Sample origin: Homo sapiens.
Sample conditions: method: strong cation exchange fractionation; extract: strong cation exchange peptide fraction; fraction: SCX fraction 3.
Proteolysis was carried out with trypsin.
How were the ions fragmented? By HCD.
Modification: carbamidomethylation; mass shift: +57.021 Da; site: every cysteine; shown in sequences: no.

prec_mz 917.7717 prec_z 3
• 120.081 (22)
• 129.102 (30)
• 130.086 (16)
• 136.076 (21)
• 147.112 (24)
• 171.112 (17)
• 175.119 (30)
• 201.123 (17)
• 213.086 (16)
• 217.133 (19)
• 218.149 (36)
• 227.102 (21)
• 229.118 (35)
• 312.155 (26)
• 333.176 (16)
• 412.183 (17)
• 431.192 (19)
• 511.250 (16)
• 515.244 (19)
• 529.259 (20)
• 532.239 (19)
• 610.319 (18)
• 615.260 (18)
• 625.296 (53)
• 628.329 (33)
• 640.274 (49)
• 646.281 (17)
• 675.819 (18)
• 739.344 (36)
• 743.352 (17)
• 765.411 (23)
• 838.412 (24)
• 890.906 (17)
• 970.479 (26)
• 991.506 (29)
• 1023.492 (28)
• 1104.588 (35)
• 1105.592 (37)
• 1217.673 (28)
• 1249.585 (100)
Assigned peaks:
120.081	immonium F
129.102	y1-H2O
130.086	y1-NH3
147.112	y1
201.123	a2
218.149	y2
227.102	int. PE
229.118	b2
333.176	y3
412.183	int. PEGQ
431.192	int. PFGE
511.250	b5-H2O
529.259	b5
532.239	int. PFGET
610.319	b6-H2O
625.296	y11^2+
628.329	b6
640.274	y5
675.819	y12^2+
739.344	y6
838.412	y7
890.906	y16^2+
970.479	b9
1023.492	y9
1249.585	y11
Call: IDATQVEVNPFGETPEGQVVCFDAK selected as M+1
Posterior probability: 0.90
Modified residues: only the fixed ones
Calculated mass: 2749.2905 Da
Backbone bonds with an ion: 13 of 24
Protein match: Succinate--CoA ligase [GDP-forming] subunit beta, mitochondrial (SUCLG2, Q96I99)
Position in protein: 235-259
Organism: Homo sapiens
Neutral mass: 2750.293 Da (M+1 peak)